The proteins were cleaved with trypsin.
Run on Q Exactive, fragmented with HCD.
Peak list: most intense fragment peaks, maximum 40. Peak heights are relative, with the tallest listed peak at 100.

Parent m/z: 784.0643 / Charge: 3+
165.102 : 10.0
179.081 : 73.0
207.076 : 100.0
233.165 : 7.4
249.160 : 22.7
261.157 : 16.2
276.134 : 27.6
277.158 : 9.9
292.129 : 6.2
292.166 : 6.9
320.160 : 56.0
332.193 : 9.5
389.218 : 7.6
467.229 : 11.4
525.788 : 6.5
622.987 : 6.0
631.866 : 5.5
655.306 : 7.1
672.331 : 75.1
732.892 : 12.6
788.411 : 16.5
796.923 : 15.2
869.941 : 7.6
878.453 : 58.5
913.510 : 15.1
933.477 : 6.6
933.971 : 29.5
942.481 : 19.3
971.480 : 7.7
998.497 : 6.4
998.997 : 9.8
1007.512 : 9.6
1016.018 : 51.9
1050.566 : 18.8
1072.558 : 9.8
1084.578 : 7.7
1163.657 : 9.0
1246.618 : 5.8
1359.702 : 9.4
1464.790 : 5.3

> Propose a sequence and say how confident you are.
#1 [Carbamyl]-YIFQYQSDVIHKIPNEANK: 90%

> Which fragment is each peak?
179.081 (a1); 207.076 (b1); 261.157 (y2); 276.134 (int FQ); 292.129 (int QY); 292.166 (a2); 320.160 (b2); 332.193 (y3); 389.218 (int IFQ); 467.229 (b3); 525.788 (y9²⁺); 631.866 (y11²⁺); 655.306 (y6-NH3); 672.331 (y6); 732.892 (y13²⁺); 788.411 (y14-NH3²⁺); 796.923 (y14²⁺); 869.941 (y15-NH3²⁺); 878.453 (y15²⁺); 913.510 (y8); 933.477 (y16-H2O²⁺); 933.971 (y16-NH3²⁺); 942.481 (y16²⁺); 1007.512 (y17-NH3²⁺); 1016.018 (y17²⁺); 1050.566 (y9); 1072.558 (y18²⁺); 1163.657 (y10); 1464.790 (y13)

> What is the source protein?
Vitellogenin (NEMVEDRAFT_v1g205229, A7S177), residues 22 to 40.